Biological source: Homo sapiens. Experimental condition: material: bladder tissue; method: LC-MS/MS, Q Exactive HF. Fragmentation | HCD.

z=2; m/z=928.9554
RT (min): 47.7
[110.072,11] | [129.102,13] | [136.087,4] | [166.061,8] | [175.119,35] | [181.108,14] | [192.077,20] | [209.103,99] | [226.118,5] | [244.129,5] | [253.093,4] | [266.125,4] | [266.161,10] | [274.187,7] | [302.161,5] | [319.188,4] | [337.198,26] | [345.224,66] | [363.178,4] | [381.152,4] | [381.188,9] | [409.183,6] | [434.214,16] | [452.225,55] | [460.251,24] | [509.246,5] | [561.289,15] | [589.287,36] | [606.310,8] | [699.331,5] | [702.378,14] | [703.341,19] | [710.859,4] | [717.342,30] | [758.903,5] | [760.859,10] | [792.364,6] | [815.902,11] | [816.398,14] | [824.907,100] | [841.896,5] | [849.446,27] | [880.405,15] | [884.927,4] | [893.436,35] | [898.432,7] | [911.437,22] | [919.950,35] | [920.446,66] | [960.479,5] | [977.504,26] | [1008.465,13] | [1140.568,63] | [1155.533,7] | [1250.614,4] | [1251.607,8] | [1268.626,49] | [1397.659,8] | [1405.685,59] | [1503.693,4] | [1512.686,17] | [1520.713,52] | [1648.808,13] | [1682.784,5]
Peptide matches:
  AHKDHQYQFLEDAVR: secure
Modifications: none
Calculated mass: 1855.8965 Da
Bond coverage: 14 of 14
Observed mass: 1855.896 Da
Residues the ladder does not order: none
Assigned peaks:
H immonium: 110.072
y1: 175.119
a2: 181.108
b2: 209.103
int KD: 244.129
int DH: 253.093
int HQ: 266.125
int HK: 266.161
y2: 274.187
b3-H2O: 319.188
b3: 337.198
y3: 345.224
int DHQ: 381.152
int HKD: 381.188
b4-H2O: 434.214
b4: 452.225
y4: 460.251
int KDHQ: 509.246
a5: 561.289
b5: 589.287
b11 2+: 699.331
y6: 702.378
y11 2+: 703.341
b6: 717.342
y12 2+: 760.859
b13 2+: 792.364
y13-H2O 2+: 815.902
y13-NH3 2+: 816.398
y13 2+: 824.907
b14 2+: 841.896
y7: 849.446
b7: 880.405
y14-NH3 2+: 884.927
y14 2+: 893.436
precursor-H2O 2+: 919.950
precursor-NH3 2+: 920.446
y8-NH3: 960.479
y8: 977.504
b8: 1008.465
y9: 1140.568
b9: 1155.533
b10-H2O: 1250.614
b10: 1268.626
b11: 1397.659
y11: 1405.685
y12-NH3: 1503.693
b12: 1512.686
y12: 1520.713
y13: 1648.808
b14: 1682.784